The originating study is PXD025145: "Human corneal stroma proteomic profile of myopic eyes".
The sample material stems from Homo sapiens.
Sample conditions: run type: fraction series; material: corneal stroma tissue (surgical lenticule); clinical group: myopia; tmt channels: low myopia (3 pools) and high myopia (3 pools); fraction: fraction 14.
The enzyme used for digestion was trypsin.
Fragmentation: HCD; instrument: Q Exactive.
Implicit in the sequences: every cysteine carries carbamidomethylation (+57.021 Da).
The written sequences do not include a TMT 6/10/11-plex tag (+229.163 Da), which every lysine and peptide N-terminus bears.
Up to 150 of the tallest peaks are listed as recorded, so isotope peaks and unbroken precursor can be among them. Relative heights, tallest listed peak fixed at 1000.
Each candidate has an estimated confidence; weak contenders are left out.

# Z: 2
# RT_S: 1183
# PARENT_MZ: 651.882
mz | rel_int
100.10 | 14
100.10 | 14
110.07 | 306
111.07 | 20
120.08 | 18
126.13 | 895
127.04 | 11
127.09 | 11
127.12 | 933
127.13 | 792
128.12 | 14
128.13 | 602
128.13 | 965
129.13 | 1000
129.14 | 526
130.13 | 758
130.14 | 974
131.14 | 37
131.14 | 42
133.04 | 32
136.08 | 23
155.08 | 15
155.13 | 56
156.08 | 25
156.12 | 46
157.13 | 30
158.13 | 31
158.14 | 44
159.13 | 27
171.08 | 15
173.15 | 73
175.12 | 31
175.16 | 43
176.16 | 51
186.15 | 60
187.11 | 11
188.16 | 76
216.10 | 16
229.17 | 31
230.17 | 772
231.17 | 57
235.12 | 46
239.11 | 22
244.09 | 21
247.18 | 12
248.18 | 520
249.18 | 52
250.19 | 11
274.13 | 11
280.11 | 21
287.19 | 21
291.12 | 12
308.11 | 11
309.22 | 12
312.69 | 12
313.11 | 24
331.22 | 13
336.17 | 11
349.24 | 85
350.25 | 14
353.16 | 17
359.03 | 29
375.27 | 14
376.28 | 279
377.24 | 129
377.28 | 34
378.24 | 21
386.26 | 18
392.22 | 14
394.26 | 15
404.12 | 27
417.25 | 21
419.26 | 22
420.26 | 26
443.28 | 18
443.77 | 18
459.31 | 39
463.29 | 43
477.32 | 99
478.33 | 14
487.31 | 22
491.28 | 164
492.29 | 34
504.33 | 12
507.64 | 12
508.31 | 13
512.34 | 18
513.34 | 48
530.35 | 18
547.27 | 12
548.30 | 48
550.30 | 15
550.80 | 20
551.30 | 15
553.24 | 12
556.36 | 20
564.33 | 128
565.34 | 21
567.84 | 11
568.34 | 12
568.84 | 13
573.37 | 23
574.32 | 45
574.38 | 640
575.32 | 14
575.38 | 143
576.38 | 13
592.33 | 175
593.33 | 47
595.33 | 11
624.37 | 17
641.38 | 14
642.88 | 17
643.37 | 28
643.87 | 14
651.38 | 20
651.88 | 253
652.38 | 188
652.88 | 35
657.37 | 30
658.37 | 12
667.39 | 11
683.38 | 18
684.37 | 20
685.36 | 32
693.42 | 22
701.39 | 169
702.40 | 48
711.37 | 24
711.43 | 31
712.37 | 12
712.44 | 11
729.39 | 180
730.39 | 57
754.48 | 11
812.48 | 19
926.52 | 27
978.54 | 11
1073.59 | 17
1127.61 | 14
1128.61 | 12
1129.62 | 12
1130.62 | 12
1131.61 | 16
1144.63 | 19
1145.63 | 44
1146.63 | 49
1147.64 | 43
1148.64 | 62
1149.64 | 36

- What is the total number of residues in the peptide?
  7 residues.

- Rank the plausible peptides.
  FNTHPTK (confidence 99%)

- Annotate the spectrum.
  110.07 [H immonium] | 111.07 [H immonium isotope] | 120.08 [F immonium] | 126.13 [tag reporter] | 127.12 [tag reporter] | 127.13 [tag reporter] | 128.12 [tag reporter] | 128.13 [tag reporter] | 128.13 [tag reporter] | 129.13 [tag reporter] | 129.14 [tag reporter] | 130.13 [tag reporter] | 130.14 [tag reporter] | 131.14 [tag reporter] | 131.14 [tag reporter] | 216.10 [int(NT)] | 230.17 [tag ion] | 231.17 [tag ion isotope] | 235.12 [int(HP)] | 239.11 [int(TH)] | 336.17 [int(THP)] | 349.24 [a1] | 350.25 [a1 isotope] | 353.16 [int(NTH)] | 376.28 [y1] | 377.24 [b1] | 377.28 [y1 isotope] | 378.24 [b1 isotope] | 459.31 [y2-H2O] | 463.29 [a2] | 477.32 [y2] | 478.33 [y2 isotope] | 491.28 [b2] | 492.29 [b2 isotope] | 556.36 [y3-H2O] | 564.33 [a3] | 565.34 [a3 isotope] | 574.32 [b3-H2O] | 574.38 [y3] | 575.32 [b3-H2O isotope] | 575.38 [y3 isotope] | 576.38 [y3 2nd isotope] | 592.33 [b3] | 593.33 [b3 isotope] | 642.88 [precursor-H2O 2+] | 643.37 [precursor-NH3 2+] | 643.87 [precursor-NH3 2+ isotope] | 651.88 [precursor 2+] | 652.38 [precursor 2+ isotope] | 652.88 [precursor 2+ 2nd isotope] | 693.42 [y4-H2O] | 701.39 [a4] | 702.40 [a4 isotope] | 711.37 [b4-H2O] | 711.43 [y4] | 712.37 [b4-NH3] | 712.44 [y4 isotope] | 729.39 [b4] | 730.39 [b4 isotope] | 812.48 [y5] | 926.52 [y6]

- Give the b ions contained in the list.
  b1, b2, b3 and b4.

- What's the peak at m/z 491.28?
  m/z 491.28, ion b2, the first 2 residues (FN), charge 1+.